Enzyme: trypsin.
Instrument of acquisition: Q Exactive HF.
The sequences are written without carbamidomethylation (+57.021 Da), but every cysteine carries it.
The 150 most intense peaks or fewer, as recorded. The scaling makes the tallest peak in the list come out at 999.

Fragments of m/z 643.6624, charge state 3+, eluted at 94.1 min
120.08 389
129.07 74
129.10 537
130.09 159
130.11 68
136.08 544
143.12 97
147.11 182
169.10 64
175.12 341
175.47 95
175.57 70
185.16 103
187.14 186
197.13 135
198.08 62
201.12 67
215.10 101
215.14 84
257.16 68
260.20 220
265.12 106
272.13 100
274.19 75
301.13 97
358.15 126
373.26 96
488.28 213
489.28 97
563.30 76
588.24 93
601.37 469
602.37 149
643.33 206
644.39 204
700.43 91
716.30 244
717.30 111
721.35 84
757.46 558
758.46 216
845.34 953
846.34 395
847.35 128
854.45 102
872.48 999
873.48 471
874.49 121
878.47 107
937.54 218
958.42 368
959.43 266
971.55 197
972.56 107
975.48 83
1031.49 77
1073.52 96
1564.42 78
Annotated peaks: 175.12 y1, 274.19 y2, 373.26 y3, 488.28 y4, 601.37 y5, 700.43 y6, 757.46 y7, 872.48 y8, 971.55 y9, 358.15 b3, 588.24 b5, 716.30 b7, 845.34 b8, 958.42 b9, 721.35 b14++, 257.16 y2-NH3, 129.07 int(GA), 215.10 int(VD), 265.12 int(YT), 272.13 int(VDG), 301.13 int(HY), 136.08 immonium Y, 489.28 y4 13C, 602.37 y5 13C, 717.30 b7 13C, 758.46 y7 13C, 846.34 b8 13C, 873.48 y8 13C, 874.49 y8 13C2
Best match: GHYTEGAELVDGVLDVVR
P(correct): 0.99
Error: +0.7 ppm
Matched intensity: 64%
Bonds covered: 13 of 17